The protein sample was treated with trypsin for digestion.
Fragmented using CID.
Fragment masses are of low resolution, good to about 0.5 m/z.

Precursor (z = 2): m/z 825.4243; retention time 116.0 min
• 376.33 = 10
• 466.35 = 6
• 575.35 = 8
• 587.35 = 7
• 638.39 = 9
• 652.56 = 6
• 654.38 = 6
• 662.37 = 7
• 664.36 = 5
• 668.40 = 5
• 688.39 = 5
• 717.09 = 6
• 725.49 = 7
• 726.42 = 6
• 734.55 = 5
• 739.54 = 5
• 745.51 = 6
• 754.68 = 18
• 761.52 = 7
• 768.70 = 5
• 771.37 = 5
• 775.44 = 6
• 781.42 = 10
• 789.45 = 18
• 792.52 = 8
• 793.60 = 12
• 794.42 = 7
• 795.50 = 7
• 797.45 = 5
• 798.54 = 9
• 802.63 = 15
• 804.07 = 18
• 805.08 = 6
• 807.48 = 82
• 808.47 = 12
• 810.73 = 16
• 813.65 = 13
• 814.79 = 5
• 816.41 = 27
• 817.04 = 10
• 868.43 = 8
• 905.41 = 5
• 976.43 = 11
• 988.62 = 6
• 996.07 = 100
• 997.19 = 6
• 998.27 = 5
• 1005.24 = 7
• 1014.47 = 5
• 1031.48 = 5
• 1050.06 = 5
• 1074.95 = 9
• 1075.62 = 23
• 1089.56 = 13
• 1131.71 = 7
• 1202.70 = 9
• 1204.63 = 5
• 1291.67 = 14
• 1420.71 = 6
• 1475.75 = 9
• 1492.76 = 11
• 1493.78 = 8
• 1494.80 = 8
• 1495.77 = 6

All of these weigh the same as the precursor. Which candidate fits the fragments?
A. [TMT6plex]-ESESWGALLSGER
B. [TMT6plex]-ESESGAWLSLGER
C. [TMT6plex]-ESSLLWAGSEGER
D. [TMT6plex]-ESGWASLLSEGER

A
How many b and y ions does each candidate match? 13 for A, 10 for B, 3 for C and 3 for D.

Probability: 99%
Matched peaks: 575.35 [b3], 662.37 [b4], 745.51 [y7], 802.63 [y8], 816.41 [precursor-H2O^2+], 905.41 [b6], 976.43 [b7], 988.62 [y9], 1075.62 [y10], 1089.56 [b8], 1202.70 [b9], 1204.63 [y11], 1291.67 [y12], 1475.75 [b12]